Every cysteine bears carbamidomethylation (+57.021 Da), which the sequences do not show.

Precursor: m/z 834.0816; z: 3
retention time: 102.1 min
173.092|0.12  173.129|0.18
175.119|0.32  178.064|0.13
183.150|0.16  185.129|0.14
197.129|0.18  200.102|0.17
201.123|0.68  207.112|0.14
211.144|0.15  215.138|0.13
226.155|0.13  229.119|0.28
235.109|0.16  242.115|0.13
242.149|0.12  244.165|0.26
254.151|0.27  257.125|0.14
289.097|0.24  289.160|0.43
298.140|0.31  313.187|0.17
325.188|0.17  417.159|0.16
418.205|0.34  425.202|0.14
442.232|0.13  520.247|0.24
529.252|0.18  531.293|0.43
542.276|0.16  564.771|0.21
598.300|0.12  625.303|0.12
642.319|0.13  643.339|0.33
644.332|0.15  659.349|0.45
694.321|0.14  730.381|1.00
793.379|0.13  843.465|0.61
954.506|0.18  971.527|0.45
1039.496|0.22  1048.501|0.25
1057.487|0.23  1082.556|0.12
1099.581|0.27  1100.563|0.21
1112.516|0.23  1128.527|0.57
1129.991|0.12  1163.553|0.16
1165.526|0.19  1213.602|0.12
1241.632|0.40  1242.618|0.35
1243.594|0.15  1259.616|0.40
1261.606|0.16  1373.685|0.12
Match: YGLHATPTSEALCQQLAQIEGGR
Confidence: 0.99
Modifications: only the fixed ones | Elemental formula: C106H170N32O36S | Theoretical neutral mass: 2499.2176 Da | Precursor error: +2.1 ppm | From protein: Cystathionine beta-lyase, PLP-dependent (metC, Q1LNM9) | Protein's organism: Cupriavidus metallidurans
Annotation:
- int(AT), 173.092
- y1, 175.119
- int(AL), 185.129
- int(AQ), 200.102
- int(QL), 242.149
- int(QQ), 257.125
- int(CQ), 289.097
- y3, 289.160
- int(QLA), 313.187
- y4, 418.205
- int(AQIE), 442.232
- b10-18^2, 520.247
- b10^2, 529.252
- y5, 531.293
- b5, 542.276
- b11^2, 564.771
- b6-18, 625.303
- y6-17, 642.319
- y6, 659.349
- y7, 730.381
- y8, 843.465
- y9-17, 954.506
- y9, 971.527
- b10-18, 1039.496
- b10, 1057.487
- y10-17, 1082.556
- y10, 1099.581
- b11, 1128.527
- b22^2, 1163.553
- b12, 1241.632
- y11, 1259.616

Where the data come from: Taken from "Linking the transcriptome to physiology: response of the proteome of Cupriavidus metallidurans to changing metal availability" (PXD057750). The sample derives from Cupriavidus metallidurans CH34. Sample details: medium: Tris-buffered mineral salt medium with sodium gluconate. Proteolytic enzyme: trypsin. Note that the data were acquired on Orbitrap Exploris 480 with HCD fragmentation.